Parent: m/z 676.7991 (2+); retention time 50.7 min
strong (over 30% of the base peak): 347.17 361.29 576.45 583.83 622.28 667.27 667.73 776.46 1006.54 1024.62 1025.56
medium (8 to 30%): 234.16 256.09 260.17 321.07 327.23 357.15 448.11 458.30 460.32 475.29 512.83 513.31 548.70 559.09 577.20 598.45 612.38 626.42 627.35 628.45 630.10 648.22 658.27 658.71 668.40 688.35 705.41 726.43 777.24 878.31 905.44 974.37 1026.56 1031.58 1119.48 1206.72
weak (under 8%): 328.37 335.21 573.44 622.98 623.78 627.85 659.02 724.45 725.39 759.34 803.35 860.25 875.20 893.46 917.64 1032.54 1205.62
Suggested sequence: DAC[Carbamidomethyl]TEAETQLSK (0.99)
Error: -6.6 ppm; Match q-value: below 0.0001; Protein's organism: Prymnesium parvum; Precursor neutral mass: 1351.584 Da; Order not fixed by the main ion series: D1-A2, Q9-L10, S11-K12
Matched peaks:
234.16 y2
347.17 b3 or y3
448.11 b4
458.30 y4-NH3
475.29 y4
576.45 y5
577.20 b5
583.83 y10^2
648.22 b6
667.73 parent-H2O^2
688.35 y6-NH3
705.41 y6
776.46 y7
860.25 b8-H2O
878.31 b8
905.44 y8
1006.54 y9
1119.48 b10

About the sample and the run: The biological source of the sample is Prymnesium parvum. Recorded for this sample: strain: 12B1; material: lyophilized cell pellet; extract: tryptic peptides (urea/SDS lysate). Digest: trypsin. Peptides were fragmented with CID and the spectra were recorded on Orbitrap Fusion. Fragment tolerance: 0.5 m/z.